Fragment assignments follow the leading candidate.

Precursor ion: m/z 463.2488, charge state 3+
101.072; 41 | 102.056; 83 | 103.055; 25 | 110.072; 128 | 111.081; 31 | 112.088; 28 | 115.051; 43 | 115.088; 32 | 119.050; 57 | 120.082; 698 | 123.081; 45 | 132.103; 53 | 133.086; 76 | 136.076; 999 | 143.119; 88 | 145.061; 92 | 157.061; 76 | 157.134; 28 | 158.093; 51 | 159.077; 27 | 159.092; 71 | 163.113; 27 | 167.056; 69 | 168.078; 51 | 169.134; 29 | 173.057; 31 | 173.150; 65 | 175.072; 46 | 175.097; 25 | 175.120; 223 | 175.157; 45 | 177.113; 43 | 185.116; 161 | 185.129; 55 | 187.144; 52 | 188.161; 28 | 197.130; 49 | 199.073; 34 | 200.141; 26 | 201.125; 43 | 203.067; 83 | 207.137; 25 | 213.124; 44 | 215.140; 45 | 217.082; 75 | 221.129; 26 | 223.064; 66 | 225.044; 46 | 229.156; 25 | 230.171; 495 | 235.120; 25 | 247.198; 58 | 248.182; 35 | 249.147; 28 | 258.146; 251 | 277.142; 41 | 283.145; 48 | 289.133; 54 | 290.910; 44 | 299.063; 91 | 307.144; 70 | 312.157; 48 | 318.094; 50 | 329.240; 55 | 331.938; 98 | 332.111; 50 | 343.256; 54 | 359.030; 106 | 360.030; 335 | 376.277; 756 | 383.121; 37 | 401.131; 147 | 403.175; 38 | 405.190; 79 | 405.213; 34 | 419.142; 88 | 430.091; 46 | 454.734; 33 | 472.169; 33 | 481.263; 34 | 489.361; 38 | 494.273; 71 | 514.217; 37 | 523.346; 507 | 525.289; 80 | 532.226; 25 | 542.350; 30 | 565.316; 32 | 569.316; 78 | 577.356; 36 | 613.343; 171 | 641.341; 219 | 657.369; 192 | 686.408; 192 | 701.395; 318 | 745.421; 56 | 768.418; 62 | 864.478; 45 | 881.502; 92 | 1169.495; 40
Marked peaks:
  120.082 imm. F
  136.076 imm. Y
  175.072 a2
  203.067 b2
  230.171 intact tag
  318.094 b3
  332.111 DDT internal
  376.277 y1
  401.131 b4-H2O
  419.142 b4
  514.217 b5-H2O
  523.346 y2
  532.226 b5
  686.408 y3
Candidate peptides: {"SDDTIAVYFK(+229.16)": "confident"}
Modifications: a TMT 6/10/11-plex tag on K10
Molecular formula: C61[13C]4H99N12[15N]O20
Explained intensity: 42%
Source protein: Hypothetical lipoprotein (H16_B2304, Q0JYT8)
Protein's organism: Cupriavidus necator
Stretches of unproven order: S1-D2, A6-V7

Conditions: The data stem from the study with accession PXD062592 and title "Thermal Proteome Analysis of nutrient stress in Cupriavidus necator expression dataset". The analysed material came from Cupriavidus necator H16. Peptides were produced with trypsin as the protease. The mass spectrometer was Q Exactive. The peak lists were processed by MaxQuant, which moves fragments of known charge to their 1+ m/z.